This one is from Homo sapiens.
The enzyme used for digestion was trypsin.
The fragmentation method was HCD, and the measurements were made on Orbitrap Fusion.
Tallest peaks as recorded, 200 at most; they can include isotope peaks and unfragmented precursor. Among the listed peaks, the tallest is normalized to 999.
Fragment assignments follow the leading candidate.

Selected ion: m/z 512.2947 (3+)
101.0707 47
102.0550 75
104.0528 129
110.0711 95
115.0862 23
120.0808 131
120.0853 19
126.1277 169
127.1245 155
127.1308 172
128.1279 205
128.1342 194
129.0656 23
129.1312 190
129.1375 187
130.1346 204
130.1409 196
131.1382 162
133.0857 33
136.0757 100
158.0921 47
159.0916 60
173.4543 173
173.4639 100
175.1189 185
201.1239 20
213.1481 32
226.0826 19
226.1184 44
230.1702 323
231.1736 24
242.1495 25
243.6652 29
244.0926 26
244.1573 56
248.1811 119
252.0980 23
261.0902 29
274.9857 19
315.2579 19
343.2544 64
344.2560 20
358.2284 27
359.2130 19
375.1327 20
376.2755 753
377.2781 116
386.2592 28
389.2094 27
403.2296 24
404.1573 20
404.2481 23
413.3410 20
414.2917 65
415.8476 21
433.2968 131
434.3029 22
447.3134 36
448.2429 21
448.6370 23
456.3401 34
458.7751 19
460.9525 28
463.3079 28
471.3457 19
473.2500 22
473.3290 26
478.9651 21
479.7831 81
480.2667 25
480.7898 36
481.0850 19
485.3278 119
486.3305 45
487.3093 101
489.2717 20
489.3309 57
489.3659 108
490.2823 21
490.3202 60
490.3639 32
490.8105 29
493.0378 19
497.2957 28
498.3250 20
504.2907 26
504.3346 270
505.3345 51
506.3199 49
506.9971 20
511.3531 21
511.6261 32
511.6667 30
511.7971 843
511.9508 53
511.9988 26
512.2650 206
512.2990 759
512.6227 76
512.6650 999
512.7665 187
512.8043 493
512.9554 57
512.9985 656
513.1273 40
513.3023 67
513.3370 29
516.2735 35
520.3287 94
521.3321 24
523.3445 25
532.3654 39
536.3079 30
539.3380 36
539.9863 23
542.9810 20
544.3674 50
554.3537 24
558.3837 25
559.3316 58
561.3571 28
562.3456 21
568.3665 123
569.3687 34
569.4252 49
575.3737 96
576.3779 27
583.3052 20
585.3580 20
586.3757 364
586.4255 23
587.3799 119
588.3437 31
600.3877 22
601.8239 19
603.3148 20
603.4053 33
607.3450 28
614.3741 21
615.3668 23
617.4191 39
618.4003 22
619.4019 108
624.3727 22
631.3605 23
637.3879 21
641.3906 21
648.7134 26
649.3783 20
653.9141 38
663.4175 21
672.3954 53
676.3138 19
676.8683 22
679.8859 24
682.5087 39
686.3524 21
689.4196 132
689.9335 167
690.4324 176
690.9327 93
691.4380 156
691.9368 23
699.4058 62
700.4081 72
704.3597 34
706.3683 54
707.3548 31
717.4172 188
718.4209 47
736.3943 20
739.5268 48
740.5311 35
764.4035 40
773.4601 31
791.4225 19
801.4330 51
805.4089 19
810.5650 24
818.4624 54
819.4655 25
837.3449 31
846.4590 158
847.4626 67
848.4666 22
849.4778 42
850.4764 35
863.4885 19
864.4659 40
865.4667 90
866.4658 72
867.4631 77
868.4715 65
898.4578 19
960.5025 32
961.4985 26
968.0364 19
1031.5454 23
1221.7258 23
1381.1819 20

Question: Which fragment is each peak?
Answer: 376.28 y1 +K(tmt), 504.33 y2 +Q, 575.37 y3 +A, 689.42 y4 +N, 818.46 y5 +E, 343.25 b1 +(tmt)-I, 414.29 b2 +A, 485.33 b3 +A, 586.38 b4 +T, 717.42 b5 +M, 846.46 b6 +E, 960.50 b7 +N, 1031.55 b8 +A, 487.31 y2-17, 244.16 y2-17^2+, 801.43 y5-17, 568.37 b4-18, 699.41 b5-18, 315.26 a1, 558.38 a4, 375.13 MEN internal, 101.07 Imm-Q, 102.06 Imm-E, 104.05 Imm-M, 230.17 cleaved tag, 126.13 reporter, 127.12 reporter, 127.13 reporter, 128.13 reporter, 128.13 reporter, 129.13 reporter, 129.14 reporter, 130.13 reporter, 130.14 reporter, 131.14 reporter, 231.17 cleaved tag isotope, 344.26 b1 isotope, 377.28 y1 isotope, 486.33 b3 isotope, 505.33 y2 isotope, 569.37 b4-18 isotope, 576.38 y3 isotope, 587.38 b4 isotope, 718.42 b5 isotope, 819.47 y5 isotope, 847.46 b6 isotope, 848.47 b6 2nd isotope, 961.50 b7 isotope

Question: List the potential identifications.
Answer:
  (tmt)-IAATMENAQK(tmt), probability 99%